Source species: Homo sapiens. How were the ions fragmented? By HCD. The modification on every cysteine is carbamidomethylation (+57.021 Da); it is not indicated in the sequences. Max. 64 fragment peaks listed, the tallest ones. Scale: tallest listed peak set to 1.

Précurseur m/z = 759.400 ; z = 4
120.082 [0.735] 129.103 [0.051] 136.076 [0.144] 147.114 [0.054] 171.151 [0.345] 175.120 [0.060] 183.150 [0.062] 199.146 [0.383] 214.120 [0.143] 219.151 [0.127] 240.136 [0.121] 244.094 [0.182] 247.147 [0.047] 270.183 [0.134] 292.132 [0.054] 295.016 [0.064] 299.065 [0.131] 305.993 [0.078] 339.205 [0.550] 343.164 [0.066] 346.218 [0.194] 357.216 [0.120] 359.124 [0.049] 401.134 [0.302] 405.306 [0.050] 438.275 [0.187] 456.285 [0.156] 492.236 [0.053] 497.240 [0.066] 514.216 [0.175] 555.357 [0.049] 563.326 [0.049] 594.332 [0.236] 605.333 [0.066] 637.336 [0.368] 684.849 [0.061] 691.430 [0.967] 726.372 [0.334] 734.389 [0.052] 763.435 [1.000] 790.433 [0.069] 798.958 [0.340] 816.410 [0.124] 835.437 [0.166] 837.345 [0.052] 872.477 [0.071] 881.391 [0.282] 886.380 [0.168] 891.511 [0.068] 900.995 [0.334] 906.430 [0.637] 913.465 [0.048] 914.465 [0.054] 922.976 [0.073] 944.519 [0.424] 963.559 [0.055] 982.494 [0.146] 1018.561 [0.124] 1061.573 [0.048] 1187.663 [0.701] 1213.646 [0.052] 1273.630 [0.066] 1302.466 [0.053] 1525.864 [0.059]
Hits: {"VVASVVDQDSFSGFAPLQPQAAEPPPRPK": "near certain, 99%"}
Modified residues: none; Calculated monoisotopic mass: 3033.5560 Da; Explained intensity: 64%; Bonds covered: 14 of 28; Source protein: Neutrophil cytosol factor 2 (NCF2, P19878); Protein positions: 204-232; Protein's organism: Homo sapiens; Order not shown by the fragments: D7-D9, S10-F11, G13-F14, P16-Q18, P19-A21, A22-E23, P24-P28
Annotated peaks: {"763.435": "y14^2", "691.430": "y6", "120.082": "immonium F", "1187.663": "y11", "339.205": "b4-H2O", "944.519": "y18^2", "199.146": "b2", "171.151": "a2", "798.958": "y15^2", "900.995": "y17^2", "594.332": "y11^2", "346.218": "y6^2", "438.275": "b5-H2O", "244.094": "DQ internal", "456.285": "b5", "982.494": "b10-H2O", "270.183": "b3", "357.216": "b4", "790.433": "y15-NH3^2", "891.511": "y8", "343.164": "VDQ internal", "497.240": "PQAAE internal", "1525.864": "y14", "147.114": "y1", "292.132": "FSG internal", "914.465": "b9 M+1", "129.103": "y1-H2O", "555.357": "b6", "359.124": "DQD internal", "1061.573": "y20^2", "913.465": "b9"}